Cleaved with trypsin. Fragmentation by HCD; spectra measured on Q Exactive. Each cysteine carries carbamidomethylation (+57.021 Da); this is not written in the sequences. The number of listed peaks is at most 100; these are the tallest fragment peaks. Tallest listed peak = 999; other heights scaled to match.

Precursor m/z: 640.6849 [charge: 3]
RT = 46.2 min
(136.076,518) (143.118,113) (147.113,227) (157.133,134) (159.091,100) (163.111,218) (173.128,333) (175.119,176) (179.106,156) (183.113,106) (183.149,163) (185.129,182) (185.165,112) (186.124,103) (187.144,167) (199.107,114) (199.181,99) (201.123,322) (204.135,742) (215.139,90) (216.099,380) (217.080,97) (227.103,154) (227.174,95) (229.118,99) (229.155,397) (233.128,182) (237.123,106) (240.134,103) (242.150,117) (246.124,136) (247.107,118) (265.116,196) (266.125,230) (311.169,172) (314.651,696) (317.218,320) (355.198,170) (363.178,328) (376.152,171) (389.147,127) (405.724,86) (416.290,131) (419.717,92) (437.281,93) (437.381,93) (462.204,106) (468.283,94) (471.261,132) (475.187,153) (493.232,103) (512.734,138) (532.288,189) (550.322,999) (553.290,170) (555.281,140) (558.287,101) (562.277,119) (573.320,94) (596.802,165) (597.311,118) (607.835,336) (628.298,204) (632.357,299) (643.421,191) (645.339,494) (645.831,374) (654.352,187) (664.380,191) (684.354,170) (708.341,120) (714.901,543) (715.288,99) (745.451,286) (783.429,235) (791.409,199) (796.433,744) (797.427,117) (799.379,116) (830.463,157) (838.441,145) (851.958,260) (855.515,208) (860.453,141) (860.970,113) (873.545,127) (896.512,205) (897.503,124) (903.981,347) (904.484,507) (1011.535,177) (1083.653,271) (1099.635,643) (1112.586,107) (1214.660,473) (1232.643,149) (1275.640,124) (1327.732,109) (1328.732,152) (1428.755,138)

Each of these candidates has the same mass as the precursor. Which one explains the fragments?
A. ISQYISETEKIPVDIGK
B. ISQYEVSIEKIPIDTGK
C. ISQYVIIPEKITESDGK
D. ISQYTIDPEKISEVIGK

ISQYTIDPEKISEVIGK, labeled D. b and y ions matched in the spectrum: 10 for A, 7 for B, 7 for C and 19 for D.

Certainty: 0.99
Marked peaks: 550.322 [y10++], 796.433 [y14++], 204.135 [y2+], 1099.635 [y10+], 714.901 [y13++], 136.076 [immonium Y], 904.484 [y16++ isotope], 1214.660 [y11+], 216.099 [internal SQ], 903.981 [y16++], 607.835 [y11++], 173.128 [a2+], 201.123 [b2+], 317.218 [y3+], 632.357 [y6+], 745.451 [y7+], 851.958 [y15-NH3++], 147.113 [y1+], 265.116 [internal YT], 664.380 [y12++], 311.169 [b3-H2O+], 684.354 [internal PEKISE], 355.198 [internal PEK], 187.144 [internal TI-CO], 227.103 [internal PE], 1328.732 [y12+ isotope], 860.453 [y15++], 416.290 [y4+], 873.545 [y8+], 247.107 [internal YT-H2O], 199.107 [internal PE-CO], 1327.732 [y12+], 183.113 [b2-H2O+], 237.123 [internal YT-CO], 186.124 [y2-H2O+], 493.232 [internal YTID], 229.118 [internal ID], 217.080 [internal SE], 468.283 [internal PEKI], 437.281 [y8++], 215.139 [internal TI]